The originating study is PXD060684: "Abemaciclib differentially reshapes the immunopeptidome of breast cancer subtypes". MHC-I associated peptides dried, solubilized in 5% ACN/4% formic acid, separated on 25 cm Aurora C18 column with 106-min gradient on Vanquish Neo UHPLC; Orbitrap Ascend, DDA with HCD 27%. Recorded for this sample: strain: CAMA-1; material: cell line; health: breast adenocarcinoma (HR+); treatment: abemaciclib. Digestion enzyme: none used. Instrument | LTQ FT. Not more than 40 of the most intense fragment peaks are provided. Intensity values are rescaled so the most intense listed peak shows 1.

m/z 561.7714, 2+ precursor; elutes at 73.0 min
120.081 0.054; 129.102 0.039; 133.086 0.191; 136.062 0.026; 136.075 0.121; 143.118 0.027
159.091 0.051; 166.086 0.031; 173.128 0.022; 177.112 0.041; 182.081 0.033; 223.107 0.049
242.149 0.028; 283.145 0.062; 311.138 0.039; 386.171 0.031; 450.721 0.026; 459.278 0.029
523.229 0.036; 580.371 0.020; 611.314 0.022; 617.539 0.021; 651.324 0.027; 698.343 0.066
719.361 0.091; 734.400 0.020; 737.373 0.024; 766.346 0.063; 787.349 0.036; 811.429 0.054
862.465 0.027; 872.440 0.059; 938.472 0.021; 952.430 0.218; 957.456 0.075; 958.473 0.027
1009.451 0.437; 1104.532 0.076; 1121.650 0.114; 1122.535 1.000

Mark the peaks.
166.086  y1
223.107  y2
386.171  y3
523.229  y4
651.324  y5
766.346  y6
952.430  y7
1009.451  y8
737.373  b6
450.721  b7(2+)
957.456  b8
719.361  b6-18
143.118  a2
1122.535  p
120.081  imm F
136.075  imm Y
159.091  imm W

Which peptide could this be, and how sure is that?
  IGWDKHYGF, probability 99%

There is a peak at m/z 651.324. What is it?
You are looking at y5 at m/z 651.324, which corresponds to the last 5 residues (KHYGF), charge 1+.

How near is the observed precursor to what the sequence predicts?
That is an error of -1.1 ppm, since the calculated m/z is 561.7720.

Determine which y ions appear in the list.
y1, y2, y3, y4, y5, y6, y7 and y8.

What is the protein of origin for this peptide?
Proteasome subunit alpha type-4 (PSMA4, P25789), residues 137 to 145.